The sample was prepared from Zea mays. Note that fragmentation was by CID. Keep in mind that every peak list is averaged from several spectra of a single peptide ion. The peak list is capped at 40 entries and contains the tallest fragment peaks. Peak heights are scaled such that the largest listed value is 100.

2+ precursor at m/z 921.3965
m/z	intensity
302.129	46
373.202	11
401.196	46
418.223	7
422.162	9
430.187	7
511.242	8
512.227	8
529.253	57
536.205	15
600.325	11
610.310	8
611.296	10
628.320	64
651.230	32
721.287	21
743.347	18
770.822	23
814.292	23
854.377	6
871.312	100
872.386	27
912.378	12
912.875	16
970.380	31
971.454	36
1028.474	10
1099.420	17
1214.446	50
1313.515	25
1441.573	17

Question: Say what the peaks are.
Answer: 422.16 -> y3, 536.21 -> y4, 651.23 -> y5, 814.29 -> y6, 871.31 -> y7, 970.38 -> y8, 1099.42 -> y9, 1214.45 -> y10, 1313.52 -> y11, 1441.57 -> y12, 721.29 -> y12²⁺, 770.82 -> y13²⁺, 302.13 -> b3, 401.20 -> b4, 529.25 -> b5, 628.32 -> b6, 743.35 -> b7, 872.39 -> b8, 971.45 -> b9, 1028.47 -> b10, 511.24 -> b5-H2O, 512.23 -> b5-NH3, 610.31 -> b6-H2O, 611.30 -> b6-NH3, 854.38 -> b8-H2O, 373.20 -> a4, 600.33 -> a6, 912.38 -> parent-H2O²⁺, 912.88 -> parent-NH3²⁺

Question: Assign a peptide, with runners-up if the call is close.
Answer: SDVVQVDEVGYDNC[+57.0215]DK (99%)

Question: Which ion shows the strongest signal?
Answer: m/z 871.312 is identified as y7, representing the last 7 residues (GYDNCDK), charge 1+.

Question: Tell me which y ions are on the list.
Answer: y3, y4, y5, y6, y7, y8, y9, y10, y11, y12 and y13.

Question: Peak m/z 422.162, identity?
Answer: The m/z 422.162 peak is y3, meaning the last 3 residues (CDK), charge 1+.